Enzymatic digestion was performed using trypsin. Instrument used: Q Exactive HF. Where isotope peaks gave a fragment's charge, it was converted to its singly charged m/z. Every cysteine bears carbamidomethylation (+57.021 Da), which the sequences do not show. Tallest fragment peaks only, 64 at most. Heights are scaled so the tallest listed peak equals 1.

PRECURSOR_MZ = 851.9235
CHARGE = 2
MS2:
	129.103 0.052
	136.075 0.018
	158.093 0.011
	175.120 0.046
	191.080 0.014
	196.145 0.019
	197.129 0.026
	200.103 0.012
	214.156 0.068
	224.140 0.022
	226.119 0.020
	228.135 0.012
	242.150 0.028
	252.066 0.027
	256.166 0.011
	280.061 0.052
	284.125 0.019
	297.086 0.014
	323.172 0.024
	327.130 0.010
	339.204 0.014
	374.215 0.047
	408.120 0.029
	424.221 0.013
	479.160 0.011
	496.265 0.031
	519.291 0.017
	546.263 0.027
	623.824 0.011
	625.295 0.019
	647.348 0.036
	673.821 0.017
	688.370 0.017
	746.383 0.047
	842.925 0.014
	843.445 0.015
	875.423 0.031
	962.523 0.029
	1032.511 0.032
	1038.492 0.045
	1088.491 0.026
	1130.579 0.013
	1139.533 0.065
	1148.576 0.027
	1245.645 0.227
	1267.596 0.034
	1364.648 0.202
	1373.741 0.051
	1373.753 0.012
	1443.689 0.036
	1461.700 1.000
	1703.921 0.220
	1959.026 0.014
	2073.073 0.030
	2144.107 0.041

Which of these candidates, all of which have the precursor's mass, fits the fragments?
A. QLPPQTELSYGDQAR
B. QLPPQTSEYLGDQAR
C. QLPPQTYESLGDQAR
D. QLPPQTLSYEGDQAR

C
b and y ions matched to peaks: 10 for A, 10 for B, 12 for C and 10 for D.

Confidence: 0.99
Matched peaks: 175.120 y1 +R; 374.215 y3 +QA; 546.263 y5 +GD; 746.383 y7 +SL; 875.423 y8 +E; 1038.492 y9 +Y; 1139.533 y10 +T; 1267.596 y11 +Q; 1364.648 y12 +P; 1461.700 y13 +P; 242.150 b2 +QL; 339.204 b3 +P; 158.093 y1-NH3; 625.295 y11-H2O++; 673.821 y12-H2O++; 1443.689 y13-H2O; 224.140 b2-H2O; 647.348 b6-H2O; 214.156 a2; 842.925 precursor-H2O++; 200.103 internal QA; 226.119 internal PQ; 323.172 internal PPQ; 424.221 internal PPQT; 136.075 imm Y